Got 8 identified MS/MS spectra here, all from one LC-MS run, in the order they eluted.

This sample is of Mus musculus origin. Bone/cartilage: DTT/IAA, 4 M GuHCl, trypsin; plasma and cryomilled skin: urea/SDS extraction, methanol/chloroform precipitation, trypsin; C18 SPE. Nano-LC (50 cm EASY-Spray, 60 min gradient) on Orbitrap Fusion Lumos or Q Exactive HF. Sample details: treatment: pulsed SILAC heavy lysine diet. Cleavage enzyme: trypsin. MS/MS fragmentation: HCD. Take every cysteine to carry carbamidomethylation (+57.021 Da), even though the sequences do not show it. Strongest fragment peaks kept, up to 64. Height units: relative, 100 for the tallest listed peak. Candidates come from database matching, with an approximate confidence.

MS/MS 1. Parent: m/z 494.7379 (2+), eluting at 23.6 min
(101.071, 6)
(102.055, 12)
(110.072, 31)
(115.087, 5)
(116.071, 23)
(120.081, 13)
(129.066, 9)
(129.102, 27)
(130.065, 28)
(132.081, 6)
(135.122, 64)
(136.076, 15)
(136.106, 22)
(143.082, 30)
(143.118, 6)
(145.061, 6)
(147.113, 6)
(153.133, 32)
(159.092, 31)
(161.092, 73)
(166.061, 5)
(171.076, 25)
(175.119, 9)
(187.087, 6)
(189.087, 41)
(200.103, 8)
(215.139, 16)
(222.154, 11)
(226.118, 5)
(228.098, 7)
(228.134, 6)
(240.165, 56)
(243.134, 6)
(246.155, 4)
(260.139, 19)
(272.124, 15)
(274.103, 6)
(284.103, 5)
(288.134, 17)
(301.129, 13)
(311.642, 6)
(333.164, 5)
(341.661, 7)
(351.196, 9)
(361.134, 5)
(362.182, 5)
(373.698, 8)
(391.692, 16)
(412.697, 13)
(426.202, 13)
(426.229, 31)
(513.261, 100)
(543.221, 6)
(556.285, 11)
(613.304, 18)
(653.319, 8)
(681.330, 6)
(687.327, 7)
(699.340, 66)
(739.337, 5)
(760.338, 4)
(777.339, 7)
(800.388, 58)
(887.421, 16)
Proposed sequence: TSTWSGESK(+6) (confidence 99%)
Organism: Mus musculus; Order not shown by the fragments: G6-E7
Labelled peaks:
  513.261 y5
  161.092 a2
  699.340 y6
  135.122 y1-18
  800.388 y7
  240.165 y2
  189.087 b2
  153.133 y1
  159.092 immonium W
  426.229 y4
  171.076 b2-18
  136.106 y1-17
  260.139 internal TW-28
  288.134 internal TW
  887.421 y8
  391.692 y7-18^2+
  272.124 b3-18
  102.055 immonium E
  222.154 y2-18
  351.196 y3-18
  341.661 y6-17^2+
  681.330 y6-18
  145.061 internal SG
  274.103 internal SGE
  361.134 internal SGES

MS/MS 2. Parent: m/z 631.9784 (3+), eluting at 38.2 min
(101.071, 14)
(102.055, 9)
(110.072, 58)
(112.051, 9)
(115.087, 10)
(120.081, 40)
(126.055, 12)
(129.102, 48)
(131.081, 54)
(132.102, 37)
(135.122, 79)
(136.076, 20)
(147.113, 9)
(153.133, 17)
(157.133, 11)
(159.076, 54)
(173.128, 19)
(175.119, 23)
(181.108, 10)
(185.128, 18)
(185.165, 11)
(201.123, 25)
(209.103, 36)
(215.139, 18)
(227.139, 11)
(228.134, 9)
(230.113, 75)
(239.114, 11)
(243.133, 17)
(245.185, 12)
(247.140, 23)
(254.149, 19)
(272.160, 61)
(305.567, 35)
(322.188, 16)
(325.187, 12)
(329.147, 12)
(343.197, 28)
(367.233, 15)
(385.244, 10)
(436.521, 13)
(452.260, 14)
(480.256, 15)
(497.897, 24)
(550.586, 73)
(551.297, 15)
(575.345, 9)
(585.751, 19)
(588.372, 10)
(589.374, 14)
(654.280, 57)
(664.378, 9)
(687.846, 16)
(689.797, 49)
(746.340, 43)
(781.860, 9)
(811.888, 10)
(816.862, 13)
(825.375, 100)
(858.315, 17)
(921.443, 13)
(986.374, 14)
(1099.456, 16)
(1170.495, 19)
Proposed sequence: SALAHALQSSRHDCDLL (confidence 99%)
Organism: Mus musculus; Cleavage: one end was not made by the enzyme; Order not shown by the fragments: S1-A2, Q8-D13, C14-D15
Labelled peaks:
  825.375 b15^2+
  272.160 b3
  110.072 immonium H
  131.081 a2
  159.076 b2
  132.102 y1
  343.197 b4
  254.149 b3-18
  322.188 internal LAH
  687.846 b13^2+
  551.297 b6
  480.256 b5
  452.260 a5
  101.071 immonium Q
  816.862 b15-17^2+
  245.185 y2
  325.187 b4-18
  811.888 y14^2+
  664.378 b7

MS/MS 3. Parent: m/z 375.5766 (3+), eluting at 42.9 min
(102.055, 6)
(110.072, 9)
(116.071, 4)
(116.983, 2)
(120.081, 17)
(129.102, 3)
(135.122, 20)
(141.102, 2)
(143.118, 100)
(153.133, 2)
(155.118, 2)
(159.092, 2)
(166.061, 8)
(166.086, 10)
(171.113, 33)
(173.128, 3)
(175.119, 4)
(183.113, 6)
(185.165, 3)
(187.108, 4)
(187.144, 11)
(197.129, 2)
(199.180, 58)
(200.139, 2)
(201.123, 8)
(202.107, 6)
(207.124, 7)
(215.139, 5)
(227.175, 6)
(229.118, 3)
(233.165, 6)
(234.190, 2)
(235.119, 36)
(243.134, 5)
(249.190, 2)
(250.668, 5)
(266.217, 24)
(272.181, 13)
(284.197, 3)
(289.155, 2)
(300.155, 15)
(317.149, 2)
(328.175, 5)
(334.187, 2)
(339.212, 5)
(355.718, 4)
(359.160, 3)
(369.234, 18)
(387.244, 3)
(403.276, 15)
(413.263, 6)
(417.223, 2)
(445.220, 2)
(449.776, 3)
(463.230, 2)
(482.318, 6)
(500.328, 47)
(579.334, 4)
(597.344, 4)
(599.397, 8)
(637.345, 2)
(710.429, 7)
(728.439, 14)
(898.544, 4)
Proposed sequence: AVIIEGNR(+6)IK(+6) (confidence 98%)
Organism: Mus musculus; Order not shown by the fragments: A1-V2, G6-R8
Labelled peaks:
  143.118 a2
  171.113 b2
  266.217 y2
  135.122 y1-18
  300.155 internal IEG
  728.439 y6
  599.397 y5
  710.429 y6-18
  102.055 immonium E
  355.718 y6-18^2+
  284.197 b3
  153.133 y1
  249.190 y2-17

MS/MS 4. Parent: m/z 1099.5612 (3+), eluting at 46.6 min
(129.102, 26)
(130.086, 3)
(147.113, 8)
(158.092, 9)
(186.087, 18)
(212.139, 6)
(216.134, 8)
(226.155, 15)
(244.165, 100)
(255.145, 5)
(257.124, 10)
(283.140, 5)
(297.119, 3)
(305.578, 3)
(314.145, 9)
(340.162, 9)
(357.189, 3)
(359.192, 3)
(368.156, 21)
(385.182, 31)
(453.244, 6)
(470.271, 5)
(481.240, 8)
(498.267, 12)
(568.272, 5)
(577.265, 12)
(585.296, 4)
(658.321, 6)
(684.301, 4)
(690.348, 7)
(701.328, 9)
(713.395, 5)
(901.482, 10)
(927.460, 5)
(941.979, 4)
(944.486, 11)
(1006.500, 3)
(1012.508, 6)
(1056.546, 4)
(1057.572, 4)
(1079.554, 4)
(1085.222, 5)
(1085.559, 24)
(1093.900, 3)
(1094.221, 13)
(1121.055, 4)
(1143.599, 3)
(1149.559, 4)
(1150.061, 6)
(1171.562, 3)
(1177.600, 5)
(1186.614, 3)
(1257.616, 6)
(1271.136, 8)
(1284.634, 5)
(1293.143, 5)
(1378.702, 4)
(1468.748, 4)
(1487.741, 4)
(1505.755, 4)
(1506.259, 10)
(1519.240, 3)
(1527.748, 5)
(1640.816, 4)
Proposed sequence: NAAGAISKPSDSTGPITAKDEVELPR(cit)ISMDPK (confidence 90%)
Organism: Mus musculus; Order not shown by the fragments: N1-A2, P9-D11, S12-G14, P15-D20, P25-R26, S28-M29
Labelled peaks:
  244.165 y2
  385.182 b5
  129.102 y1-18
  368.156 b5-17
  186.087 b2
  226.155 y2-18
  498.267 b6
  577.265 y5
  944.486 y8
  257.124 b3
  314.145 b4
  158.092 a2
  701.328 internal PR(cit)ISMD
  481.240 b6-17
  216.134 internal SK
  147.113 y1
  690.348 y6
  1012.508 b11
  1257.616 b14
  927.460 y8-17
  255.145 internal PR(cit)
  713.395 b8
  568.272 b7-17
  470.271 a6
  1640.816 y14-17
  941.979 b20^2+
  585.296 b7
  1057.572 y9
  357.189 a5
  297.119 b4-17
  1186.614 y10
  130.086 y1-17
  359.192 y3
  1006.500 b21^2+

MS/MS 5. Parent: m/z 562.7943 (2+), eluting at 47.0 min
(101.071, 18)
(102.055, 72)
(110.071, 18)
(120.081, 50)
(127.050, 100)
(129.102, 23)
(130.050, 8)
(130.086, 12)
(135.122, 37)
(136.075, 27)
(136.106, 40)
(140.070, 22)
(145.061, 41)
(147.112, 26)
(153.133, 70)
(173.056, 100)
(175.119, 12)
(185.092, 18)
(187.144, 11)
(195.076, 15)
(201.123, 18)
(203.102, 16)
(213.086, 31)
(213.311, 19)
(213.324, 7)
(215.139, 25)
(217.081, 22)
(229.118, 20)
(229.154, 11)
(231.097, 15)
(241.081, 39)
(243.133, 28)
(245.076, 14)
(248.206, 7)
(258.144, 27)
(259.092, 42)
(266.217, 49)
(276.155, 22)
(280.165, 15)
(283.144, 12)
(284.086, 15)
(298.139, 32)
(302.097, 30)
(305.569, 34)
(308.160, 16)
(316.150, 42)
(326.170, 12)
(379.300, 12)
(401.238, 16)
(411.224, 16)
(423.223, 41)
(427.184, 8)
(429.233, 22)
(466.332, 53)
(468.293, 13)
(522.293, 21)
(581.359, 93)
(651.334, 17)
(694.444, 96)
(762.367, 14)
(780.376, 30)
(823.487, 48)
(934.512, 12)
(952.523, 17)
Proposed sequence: GDEELDSLIK(+6) (confidence 99%)
Order not shown by the fragments: G1-D2
Labelled peaks:
  173.056 b2
  694.444 y6
  581.359 y5
  102.055 immonium E
  153.133 y1
  466.332 y4
  266.217 y2
  823.487 y7
  316.150 internal LDS
  145.061 a2
  136.106 y1-17
  135.122 y1-18
  298.139 internal LDS-18
  302.097 b3
  429.233 internal LDSL
  952.523 y8
  284.086 b3-18
  379.300 y3
  934.512 y8-18
  248.206 y2-18

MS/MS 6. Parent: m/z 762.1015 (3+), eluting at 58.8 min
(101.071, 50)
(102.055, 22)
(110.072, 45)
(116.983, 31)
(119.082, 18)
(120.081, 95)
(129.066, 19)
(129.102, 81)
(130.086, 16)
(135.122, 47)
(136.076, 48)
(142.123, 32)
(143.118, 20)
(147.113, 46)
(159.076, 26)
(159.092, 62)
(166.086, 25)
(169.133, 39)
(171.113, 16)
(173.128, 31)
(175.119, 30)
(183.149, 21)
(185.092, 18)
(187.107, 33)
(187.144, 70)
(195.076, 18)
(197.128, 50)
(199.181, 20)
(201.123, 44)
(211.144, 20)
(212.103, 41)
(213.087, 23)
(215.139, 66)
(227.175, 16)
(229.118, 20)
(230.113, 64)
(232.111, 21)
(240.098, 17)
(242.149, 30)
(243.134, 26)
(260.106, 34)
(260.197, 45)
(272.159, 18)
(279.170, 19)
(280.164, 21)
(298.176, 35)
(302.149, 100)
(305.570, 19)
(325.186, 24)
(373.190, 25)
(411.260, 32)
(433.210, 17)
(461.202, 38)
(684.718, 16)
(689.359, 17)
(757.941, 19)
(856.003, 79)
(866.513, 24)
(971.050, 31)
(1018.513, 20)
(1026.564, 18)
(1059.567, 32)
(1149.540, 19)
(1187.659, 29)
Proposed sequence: LTQTEPVTLIKDIENQTVLK at M+1 (confidence 90%)
Organism: Mus musculus; Order not shown by the fragments: L1-T2, T4-E5, P6-V7, T8-I10, D12-V18
Labelled peaks:
  129.102 y1-18
  856.003 y15^2+
  187.144 a2
  215.139 b2
  197.128 b2-18
  101.071 immonium Q
  147.113 y1
  260.197 y2
  298.176 internal PVT
  1059.567 y9
  411.260 internal PVTL
  971.050 y17^2+
  1187.659 y10
  325.186 b3-18
  102.055 immonium E
  280.164 internal PVT-18
  757.941 y13^2+
  1026.564 y18-17^2+
  130.086 y1-17

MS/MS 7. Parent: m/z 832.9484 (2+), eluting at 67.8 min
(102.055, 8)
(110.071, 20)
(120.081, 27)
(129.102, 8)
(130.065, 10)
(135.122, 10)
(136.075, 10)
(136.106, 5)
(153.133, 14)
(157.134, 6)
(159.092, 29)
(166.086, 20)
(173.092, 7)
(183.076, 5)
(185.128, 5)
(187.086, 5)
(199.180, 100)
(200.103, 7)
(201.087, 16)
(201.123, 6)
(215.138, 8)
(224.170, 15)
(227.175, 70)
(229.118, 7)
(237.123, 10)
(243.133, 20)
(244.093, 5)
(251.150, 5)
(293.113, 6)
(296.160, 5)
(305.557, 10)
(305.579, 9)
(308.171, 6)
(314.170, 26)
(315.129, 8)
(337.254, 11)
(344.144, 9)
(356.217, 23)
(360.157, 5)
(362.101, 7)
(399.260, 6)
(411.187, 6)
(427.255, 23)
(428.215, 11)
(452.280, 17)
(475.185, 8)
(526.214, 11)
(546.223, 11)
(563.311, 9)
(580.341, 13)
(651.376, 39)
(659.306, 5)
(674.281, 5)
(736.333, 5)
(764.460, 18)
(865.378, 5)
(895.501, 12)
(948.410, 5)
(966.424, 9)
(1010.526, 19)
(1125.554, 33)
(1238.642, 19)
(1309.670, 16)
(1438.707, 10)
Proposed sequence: LLEALDDMLAQDIAK(+6) (confidence 99%)
Organism: Mus musculus; Order not shown by the fragments: none
Labelled peaks:
  199.180 a2
  227.175 b2
  651.376 y6
  1125.554 y10
  314.170 internal LEA
  356.217 b3
  427.255 b4
  243.133 internal LE
  1238.642 y11
  1010.526 y9
  764.460 y7
  452.280 y4
  201.087 internal EA
  1309.670 y12
  224.170 y2
  153.133 y1
  580.341 y5
  895.501 y8
  337.254 y3
  428.215 internal LAQD
  1438.707 y13
  135.122 y1-18
  563.311 y5-17
  344.144 internal LDD
  215.138 internal LE-28
  315.129 internal AQD
  475.185 internal LDDM
  102.055 immonium E
  200.103 internal AQ
  362.101 internal DDM
  173.092 internal EA-28
  229.118 internal LD
  201.123 internal LD-28
  399.260 a4
  157.134 internal AL-28
  185.128 internal AL
  360.157 internal DML
  244.093 internal QD
  136.106 y1-17
  296.160 internal LEA-18
  183.076 internal EA-18

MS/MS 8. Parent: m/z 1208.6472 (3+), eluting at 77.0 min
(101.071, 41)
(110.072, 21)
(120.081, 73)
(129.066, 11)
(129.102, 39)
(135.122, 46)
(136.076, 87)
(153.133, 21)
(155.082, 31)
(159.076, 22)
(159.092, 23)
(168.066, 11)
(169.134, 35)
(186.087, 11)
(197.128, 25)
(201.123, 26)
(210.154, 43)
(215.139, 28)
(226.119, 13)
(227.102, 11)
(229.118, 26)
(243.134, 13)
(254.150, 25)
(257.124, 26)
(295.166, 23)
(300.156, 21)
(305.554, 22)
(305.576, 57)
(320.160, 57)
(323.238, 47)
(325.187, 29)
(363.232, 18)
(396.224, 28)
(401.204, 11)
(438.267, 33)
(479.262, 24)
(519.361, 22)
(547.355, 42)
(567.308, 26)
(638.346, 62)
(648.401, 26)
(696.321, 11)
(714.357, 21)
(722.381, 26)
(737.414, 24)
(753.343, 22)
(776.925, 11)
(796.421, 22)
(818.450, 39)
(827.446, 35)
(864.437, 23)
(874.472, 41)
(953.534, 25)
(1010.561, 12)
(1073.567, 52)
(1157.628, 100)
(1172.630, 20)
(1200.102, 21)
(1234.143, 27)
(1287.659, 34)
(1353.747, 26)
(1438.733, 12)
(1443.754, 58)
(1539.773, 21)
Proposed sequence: K(+6)LDALTTGFGFPVGAATLADEVGVDVAQHVAEDLGK(+6) (confidence 90%)
Organism: Mus musculus; Order not shown by the fragments: K1-D3, A4-L5, T7-F9, P12-V13, G14-A16, L18-V22, G23-V24, A27-Q28
Labelled peaks:
  1157.628 b11
  120.081 immonium F
  638.346 y6
  1443.754 y14
  1073.567 y10
  323.238 y3
  135.122 y1-18
  210.154 y2
  547.355 b5
  101.071 immonium Q
  874.472 y8
  818.450 b17-18^2+
  827.446 b17^2+
  169.134 internal PV-28
  1287.659 y12
  438.267 y4
  325.187 internal PVGA
  215.139 internal LT
  396.224 internal PVGAA
  1234.143 y25^2+
  648.401 b6
  567.308 y5
  1353.747 b13
  229.118 internal LD
  722.381 y14^2+
  201.123 internal LD-28
  953.534 b9
  254.150 internal PVG
  197.128 internal PV
  737.414 y7
  519.361 a5
  159.076 internal TG
  110.072 immonium H
  300.156 internal LDA
  153.133 y1
  1172.630 y11
  363.232 b3
  1010.561 b10
  401.204 internal DALT
  776.925 b16^2+
  129.066 internal GA